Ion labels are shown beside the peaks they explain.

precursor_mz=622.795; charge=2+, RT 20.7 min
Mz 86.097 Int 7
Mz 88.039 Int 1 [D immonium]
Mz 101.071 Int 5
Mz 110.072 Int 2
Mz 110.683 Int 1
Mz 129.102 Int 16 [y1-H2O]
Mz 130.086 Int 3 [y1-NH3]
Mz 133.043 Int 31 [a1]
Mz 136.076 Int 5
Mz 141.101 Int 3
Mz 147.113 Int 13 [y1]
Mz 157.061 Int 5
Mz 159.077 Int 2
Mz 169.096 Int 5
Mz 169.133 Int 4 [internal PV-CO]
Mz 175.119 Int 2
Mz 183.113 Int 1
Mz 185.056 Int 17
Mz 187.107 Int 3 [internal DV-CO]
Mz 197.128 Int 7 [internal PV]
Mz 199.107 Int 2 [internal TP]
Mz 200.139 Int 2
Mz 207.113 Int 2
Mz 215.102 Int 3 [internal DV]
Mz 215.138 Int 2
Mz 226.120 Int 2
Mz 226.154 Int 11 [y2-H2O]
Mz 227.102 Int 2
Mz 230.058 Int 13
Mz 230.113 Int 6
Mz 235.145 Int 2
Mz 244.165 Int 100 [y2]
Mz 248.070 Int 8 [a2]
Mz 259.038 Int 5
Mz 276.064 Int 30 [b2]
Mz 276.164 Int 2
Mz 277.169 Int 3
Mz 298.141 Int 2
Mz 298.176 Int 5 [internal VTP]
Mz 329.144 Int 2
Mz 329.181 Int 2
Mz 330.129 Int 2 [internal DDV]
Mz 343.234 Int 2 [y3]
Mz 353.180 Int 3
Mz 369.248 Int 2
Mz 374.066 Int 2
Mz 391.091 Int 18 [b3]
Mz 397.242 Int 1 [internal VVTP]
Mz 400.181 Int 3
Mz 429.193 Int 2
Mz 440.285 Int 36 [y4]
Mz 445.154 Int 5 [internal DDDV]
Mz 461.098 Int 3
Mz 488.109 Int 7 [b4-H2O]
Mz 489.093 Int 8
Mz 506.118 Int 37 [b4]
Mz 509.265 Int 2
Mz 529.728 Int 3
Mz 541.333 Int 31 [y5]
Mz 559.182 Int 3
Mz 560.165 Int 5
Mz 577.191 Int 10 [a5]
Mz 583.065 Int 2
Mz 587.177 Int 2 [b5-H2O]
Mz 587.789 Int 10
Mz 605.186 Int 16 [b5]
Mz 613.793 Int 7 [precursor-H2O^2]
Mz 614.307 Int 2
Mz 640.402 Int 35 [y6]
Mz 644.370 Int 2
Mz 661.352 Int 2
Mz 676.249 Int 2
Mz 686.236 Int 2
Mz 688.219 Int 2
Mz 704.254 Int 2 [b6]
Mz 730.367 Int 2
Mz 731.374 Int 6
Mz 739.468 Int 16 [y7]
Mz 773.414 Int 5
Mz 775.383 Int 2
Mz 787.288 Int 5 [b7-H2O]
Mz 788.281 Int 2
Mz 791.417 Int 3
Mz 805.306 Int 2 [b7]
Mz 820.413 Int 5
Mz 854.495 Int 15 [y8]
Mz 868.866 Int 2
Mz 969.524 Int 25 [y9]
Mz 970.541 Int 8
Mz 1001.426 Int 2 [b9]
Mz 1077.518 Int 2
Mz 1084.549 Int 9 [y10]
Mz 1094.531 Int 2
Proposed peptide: C[Carbamidomethyl]DDDVVTPVPK (99%)
Mods: carbamidomethylation on C1
Chemical formula: C52H85N13O20S
Explained intensity: 72%
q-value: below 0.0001
Source protein: Ubiquitin carboxyl-terminal hydrolase (NEZAVI_LOCUS3790, A0A9P0EAT1)
Species: Nezara viridula
Order taken from the database: none

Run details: The sample derives from Nezara viridula. Conditions of this sample: material: salivary glands; sex and stage: mature female; extract: soluble protein extract, trypsin digest. Proteolysis was carried out with trypsin. Instrument | Q Exactive Plus.